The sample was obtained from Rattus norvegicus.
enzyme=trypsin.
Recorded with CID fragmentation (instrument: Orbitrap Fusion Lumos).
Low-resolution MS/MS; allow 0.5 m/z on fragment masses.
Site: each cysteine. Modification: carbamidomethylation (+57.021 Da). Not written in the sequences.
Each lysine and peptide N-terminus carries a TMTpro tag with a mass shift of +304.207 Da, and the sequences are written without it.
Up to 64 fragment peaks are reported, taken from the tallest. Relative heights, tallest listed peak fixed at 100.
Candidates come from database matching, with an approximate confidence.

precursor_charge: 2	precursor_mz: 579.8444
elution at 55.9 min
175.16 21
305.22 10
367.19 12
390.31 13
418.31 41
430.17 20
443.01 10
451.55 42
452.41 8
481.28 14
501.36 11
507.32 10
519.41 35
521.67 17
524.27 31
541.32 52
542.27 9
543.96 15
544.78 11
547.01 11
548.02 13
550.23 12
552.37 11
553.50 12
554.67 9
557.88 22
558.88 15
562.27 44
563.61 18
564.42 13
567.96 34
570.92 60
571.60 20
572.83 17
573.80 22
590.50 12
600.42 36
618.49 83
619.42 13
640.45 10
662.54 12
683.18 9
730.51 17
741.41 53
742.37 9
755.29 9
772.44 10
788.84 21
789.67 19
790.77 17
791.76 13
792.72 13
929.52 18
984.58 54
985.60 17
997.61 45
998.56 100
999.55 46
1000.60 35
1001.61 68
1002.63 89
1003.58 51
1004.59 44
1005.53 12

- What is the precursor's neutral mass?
  1157.674 Da. Working: subtract the proton mass 1.00728 from the m/z, then multiply by 2.

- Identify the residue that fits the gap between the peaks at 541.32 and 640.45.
  The peaks are 99.13 apart, matching valine (V) with residue mass 99.07.

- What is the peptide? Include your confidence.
  LTVPGPDR - 95%

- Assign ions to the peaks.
  175.16 y1+ +R
541.32 y5+
640.45 y6+ +V
741.41 y7+ +T
418.31 b1+ +L
519.41 b2+ +T
618.49 b3+ +V
772.44 b5+ +PG
984.58 b7+ +PD
501.36 b2-H2O+
600.42 b3-H2O+
390.31 a1+
590.50 a3+
570.92 parent-H2O++
542.27 y5+ isotope
619.42 b3+ isotope
742.37 y7+ isotope
985.60 b7+ isotope

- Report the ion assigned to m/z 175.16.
  That peak, m/z 175.16, is y1+: the last residue (R), charge 1+.

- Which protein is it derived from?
  NAD(+) hydrolase SARM1 (Sarm1, D3ZUM2), residues 28 to 35.